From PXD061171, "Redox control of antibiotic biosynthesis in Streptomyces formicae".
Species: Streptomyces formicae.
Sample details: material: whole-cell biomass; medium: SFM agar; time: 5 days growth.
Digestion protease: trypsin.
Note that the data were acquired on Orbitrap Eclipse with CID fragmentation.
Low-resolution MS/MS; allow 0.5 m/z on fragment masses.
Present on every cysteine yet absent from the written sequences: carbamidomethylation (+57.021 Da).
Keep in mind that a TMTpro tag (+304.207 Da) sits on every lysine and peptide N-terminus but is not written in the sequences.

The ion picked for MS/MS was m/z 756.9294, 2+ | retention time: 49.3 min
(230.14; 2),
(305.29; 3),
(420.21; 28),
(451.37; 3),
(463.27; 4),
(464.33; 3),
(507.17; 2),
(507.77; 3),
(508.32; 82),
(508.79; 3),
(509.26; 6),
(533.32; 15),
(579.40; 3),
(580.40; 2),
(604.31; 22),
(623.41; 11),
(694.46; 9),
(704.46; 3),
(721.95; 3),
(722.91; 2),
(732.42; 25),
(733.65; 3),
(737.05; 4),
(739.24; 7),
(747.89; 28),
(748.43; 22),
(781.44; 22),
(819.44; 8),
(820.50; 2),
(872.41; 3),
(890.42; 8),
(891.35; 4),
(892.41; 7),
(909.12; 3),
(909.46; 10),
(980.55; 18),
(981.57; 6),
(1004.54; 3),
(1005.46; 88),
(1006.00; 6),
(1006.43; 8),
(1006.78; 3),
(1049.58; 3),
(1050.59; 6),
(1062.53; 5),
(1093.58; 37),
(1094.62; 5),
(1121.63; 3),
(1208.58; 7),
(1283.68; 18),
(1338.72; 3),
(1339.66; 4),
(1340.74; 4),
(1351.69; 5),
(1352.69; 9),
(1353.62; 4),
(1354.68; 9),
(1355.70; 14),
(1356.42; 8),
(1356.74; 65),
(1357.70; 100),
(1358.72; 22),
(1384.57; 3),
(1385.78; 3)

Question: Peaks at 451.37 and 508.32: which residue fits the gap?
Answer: Measured gap 56.95 versus residue mass 57.02: a match to glycine (G).

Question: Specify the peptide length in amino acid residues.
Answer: Its length is 9 residues.

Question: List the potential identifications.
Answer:
- DIAQSADGK (99%)

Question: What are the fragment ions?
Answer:
420.21 → b_1
451.37 → y_1
508.32 → y_2
533.32 → b_2
604.31 → b_3
623.41 → y_3
694.46 → y_4
704.46 → a_4
732.42 → b_4
747.89 → parent-H2O++
781.44 → y_5
819.44 → b_5
820.50 → b_5 iso1
872.41 → b_6-H2O
890.42 → b_6
891.35 → b_6 iso1
892.41 → y_6-NH3
909.46 → y_6
980.55 → y_7
981.57 → y_7 iso1
1005.46 → b_7
1062.53 → b_8
1093.58 → y_8
1094.62 → y_8 iso1

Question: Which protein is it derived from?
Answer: Ig-like domain repeat protein (KY5_5117, A0A291QFC0), residues 266 to 274.

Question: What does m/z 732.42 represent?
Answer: At m/z 732.42: b_4, corresponding to the first 4 residues (DIAQ), charge 1+.

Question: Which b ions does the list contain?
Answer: b1, b2, b3, b4, b5, b6, b7 and b8.

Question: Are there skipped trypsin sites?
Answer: Zero missed sites.